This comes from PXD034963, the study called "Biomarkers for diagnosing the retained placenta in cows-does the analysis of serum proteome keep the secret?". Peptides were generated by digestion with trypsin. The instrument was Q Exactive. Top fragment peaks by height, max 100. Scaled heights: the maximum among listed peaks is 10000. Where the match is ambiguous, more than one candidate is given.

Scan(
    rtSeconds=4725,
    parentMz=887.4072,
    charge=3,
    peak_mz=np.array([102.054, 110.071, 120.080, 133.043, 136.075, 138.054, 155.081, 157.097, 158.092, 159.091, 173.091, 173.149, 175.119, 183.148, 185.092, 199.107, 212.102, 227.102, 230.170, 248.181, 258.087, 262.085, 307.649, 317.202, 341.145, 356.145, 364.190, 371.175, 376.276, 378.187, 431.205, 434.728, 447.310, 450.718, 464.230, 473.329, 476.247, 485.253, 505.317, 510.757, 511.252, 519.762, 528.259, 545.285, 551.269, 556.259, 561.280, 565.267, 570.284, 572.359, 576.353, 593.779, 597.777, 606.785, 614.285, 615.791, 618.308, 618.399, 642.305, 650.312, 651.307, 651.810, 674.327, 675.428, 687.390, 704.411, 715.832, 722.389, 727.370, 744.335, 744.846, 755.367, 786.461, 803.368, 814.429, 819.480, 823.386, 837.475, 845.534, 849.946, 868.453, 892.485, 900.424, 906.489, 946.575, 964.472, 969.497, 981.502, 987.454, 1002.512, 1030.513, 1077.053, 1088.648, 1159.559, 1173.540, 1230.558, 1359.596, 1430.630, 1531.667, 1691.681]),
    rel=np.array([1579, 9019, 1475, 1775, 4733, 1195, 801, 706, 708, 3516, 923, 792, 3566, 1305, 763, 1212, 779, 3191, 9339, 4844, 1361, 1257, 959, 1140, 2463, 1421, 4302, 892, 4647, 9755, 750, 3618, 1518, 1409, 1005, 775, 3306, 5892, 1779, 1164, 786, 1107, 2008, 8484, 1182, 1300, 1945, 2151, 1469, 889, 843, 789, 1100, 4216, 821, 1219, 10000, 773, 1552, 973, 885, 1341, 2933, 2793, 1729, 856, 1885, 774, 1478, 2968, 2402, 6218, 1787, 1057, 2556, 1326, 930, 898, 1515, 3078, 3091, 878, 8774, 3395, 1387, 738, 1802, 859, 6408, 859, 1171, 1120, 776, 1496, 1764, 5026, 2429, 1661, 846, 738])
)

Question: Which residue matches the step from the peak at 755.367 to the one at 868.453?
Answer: Taking the difference yields 113.086, in agreement with leucine or isoleucine (L/I), residue mass 113.084.

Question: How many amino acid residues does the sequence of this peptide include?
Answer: Residue count: 20.

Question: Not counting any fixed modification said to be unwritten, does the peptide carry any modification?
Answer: Yes, the peptide carries a TMT 6/10/11-plex tag on the N-terminus, carbamidomethylation on C7 and carbamidomethylation on C18.

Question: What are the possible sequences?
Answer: (+229.16)-SWDHLTC(+57.02)TAEGWSPEEPC(+57.02)LR
Reliability: near certain, 99%

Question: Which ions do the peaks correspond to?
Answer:
ion	m/z
imm. E	102.054
imm. H	110.071
imm. C(cam)	133.043
internal-TA-18	155.081
internal-SP-28	157.097
y1-17	158.092
imm. W	159.091
internal-TA	173.091
y1	175.119
internal-SP	185.092
internal-PE-28	199.107
internal-PE	227.102
tag ion	230.170
internal-TC(+57.02)	262.085
b1	317.202
internal-PEE	356.145
internal-PC(+57.02)L	371.175
b4(2+)	378.187
y3-17	431.205
b5(2+)	434.728
y7(2+)	450.718
b6-18(2+)	476.247
b6(2+)	485.253
y4-17	528.259
y4	545.285
b7-18(2+)	556.259
b7(2+)	565.267
b8-18(2+)	606.785
b8(2+)	615.791
b3	618.308
b9-18(2+)	642.305
b9(2+)	651.307
b9(2+)+i	651.810
y5	674.327
b10(2+)	715.832
a4	727.370
b11(2+)	744.335
b4	755.367
y6	803.368
b5	868.453
y7	900.424
b6	969.497
y8	987.454
y9	1173.540
y11	1359.596